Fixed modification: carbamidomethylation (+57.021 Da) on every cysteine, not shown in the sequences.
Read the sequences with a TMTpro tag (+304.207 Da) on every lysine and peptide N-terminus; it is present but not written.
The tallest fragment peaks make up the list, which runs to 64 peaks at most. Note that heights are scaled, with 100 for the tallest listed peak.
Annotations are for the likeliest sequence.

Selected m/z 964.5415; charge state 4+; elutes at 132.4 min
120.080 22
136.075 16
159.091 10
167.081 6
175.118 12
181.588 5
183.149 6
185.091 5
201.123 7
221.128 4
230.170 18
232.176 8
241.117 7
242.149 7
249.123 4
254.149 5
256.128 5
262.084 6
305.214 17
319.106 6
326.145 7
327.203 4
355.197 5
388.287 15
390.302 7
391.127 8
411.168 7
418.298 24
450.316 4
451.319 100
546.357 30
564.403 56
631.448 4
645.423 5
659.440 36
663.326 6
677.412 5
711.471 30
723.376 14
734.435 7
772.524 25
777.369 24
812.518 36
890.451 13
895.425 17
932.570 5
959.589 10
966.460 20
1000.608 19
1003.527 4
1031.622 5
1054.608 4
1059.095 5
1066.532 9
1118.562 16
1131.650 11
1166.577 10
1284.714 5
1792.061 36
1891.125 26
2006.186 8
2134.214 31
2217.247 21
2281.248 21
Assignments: 451.319 (y1); 564.403 (y2); 711.471 (y3); 812.518 (y4); 959.589 (y5); 418.298 (b1); 546.357 (b2); 659.440 (b3); 772.524 (b4); 1000.608 (b6); 1131.650 (b7); 1792.061 (b10); 1891.125 (b11); 2134.214 (b13); 2281.248 (b14); 1059.095 (b13-17(2+)); 2217.247 (b14-64); 390.302 (a1); 631.448 (a3); 221.128 (internal FT-28); 242.149 (internal QL); 249.123 (internal FT); 262.084 (internal GGM(+15.99)); 319.106 (internal GGGM(+15.99)); 391.127 (internal NEM(+15.99)); 120.080 (Imm-F); 305.214 (cleaved tag)
Assignment: IQLINNMLDKVNEM(+15.99)IIGGGM(+15.99)AFTFLK
Confidence in the match: near certain, 99%
Mods: oxidation on M14 and oxidation on M20
Chemical formula: C155[13C]21H291N35[15N]6O47S3
Theoretical neutral mass: 3854.1330 Da
Mass error: +1.0 ppm
Explained intensity: 65%
Bonds covered: 15 of 25
Source protein: Phosphoglycerate kinase 1 (Pgk1, P09411)
Protein's organism: Mus musculus

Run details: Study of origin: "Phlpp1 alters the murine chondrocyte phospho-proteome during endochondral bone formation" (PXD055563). Source organism: Mus musculus. The study asks whether the phosphatases Phlpp1 and Phlpp2 regulate endochondral ossification and how their loss changes chondrocyte signaling. Chondrocytes from wild type, Phlpp1-/-, Phlpp2-/- and Phlpp1/2 double knockout mice were profiled by TMTpro-multiplexed total and phospho-proteomics, alongside transcriptomics. Experimental condition: material: chondrocytes; extract: total protein (unenriched); fraction: 10. Enzyme used for proteolysis: trypsin. Acquisition was done on Orbitrap Fusion Lumos.